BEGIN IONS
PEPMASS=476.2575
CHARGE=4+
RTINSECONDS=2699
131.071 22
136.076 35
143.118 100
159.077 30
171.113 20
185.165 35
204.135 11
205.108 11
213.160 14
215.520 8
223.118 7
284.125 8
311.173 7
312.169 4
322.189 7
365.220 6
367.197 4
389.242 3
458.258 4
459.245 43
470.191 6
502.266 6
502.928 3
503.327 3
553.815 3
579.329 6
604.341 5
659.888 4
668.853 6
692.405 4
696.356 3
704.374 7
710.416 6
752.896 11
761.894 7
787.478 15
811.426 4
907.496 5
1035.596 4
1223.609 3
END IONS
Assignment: GIGGIPADADKNTIKEFR (very strong, 99%)
Formula: C83H136N24O27; Theoretical neutral mass: 1901.0007 Da; Precursor error: +0.1 ppm; Matched intensity: 39%; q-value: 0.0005; From protein: 60S ribosomal protein L13 (PF3D7_0814000, Q8IAX6); Protein positions: 135-152; Taxon: Plasmodium falciparum; Measured neutral mass: 1901.001 Da; Order taken from the database: G1-I2, G3-I5, D8-D10, N12-T13, K15-E16, F17-R18
Annotation: 322.189 y2; 579.329 y4; 692.405 y5; 907.496 y7; 1035.596 y8; 668.853 y11^2; 704.374 y12^2; 752.896 y13^2; 502.266 y13^3; 171.113 b2; 143.118 a2; 284.125 int. PAD; 470.191 int. PADAD

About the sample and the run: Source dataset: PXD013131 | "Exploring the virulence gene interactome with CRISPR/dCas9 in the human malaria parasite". The sample was prepared from Plasmodium falciparum 3D7. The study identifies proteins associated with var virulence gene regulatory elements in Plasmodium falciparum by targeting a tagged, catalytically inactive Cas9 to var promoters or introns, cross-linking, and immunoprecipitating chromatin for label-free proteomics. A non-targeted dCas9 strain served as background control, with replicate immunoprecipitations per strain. Conditions of this sample: strain: 3D7. The digestion used trypsin. Instrument used: Q Exactive HF-X. Fragmentation used: HCD.